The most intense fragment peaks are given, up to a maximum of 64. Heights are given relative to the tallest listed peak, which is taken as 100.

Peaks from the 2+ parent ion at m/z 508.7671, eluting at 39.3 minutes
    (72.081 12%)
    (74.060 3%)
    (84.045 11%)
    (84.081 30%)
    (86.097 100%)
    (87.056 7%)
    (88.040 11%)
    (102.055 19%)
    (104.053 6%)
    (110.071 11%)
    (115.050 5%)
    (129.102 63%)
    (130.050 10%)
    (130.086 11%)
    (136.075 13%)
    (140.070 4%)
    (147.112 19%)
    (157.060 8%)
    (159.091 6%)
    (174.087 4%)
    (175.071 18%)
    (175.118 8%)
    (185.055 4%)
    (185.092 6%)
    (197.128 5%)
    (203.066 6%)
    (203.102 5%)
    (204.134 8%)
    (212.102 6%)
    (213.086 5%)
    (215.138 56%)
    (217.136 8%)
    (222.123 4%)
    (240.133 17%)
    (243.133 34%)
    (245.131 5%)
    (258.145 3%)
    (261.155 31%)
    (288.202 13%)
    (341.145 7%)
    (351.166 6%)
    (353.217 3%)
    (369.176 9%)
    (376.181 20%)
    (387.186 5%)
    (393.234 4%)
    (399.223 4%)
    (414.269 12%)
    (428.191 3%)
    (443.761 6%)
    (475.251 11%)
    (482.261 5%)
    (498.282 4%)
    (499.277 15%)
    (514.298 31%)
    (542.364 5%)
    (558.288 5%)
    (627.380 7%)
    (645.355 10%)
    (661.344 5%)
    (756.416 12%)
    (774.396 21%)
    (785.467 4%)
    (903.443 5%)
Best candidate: LEEGLVN[Deamidated]NK (highly likely)
Elemental formula: C43H73N11O17
Calculated mass: 1015.5186 Da
Error: +1.0 ppm
Share of listed intensity explained: 57%
Backbone bonds with an ion: 7 of 8
Precursor neutral mass: 1015.520 Da
Explained peaks: imm(V) at 72.081, imm(E-H2O) at 84.045, imm(K-NH3) at 84.081, imm(L/I) at 86.097, imm(N) at 87.056, imm(E) at 102.055, y1-H2O at 129.102, y1-NH3 at 130.086, y1 at 147.112, a2 at 215.138, b2 at 243.133, y2 at 261.155, y3 at 376.181, internal-EGLV at 399.223, y4 at 475.251, y6 at 645.355, y7 at 774.396, y8 at 903.443

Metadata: Sample origin: Homo sapiens. The sample: strain: K562; treatment: none (nuclear proteome); extract: nuclear extract, FASP digest; method: label-free, SAX fractionation; fraction: SAX pH 8. Digest: trypsin. The fragmentation method was HCD.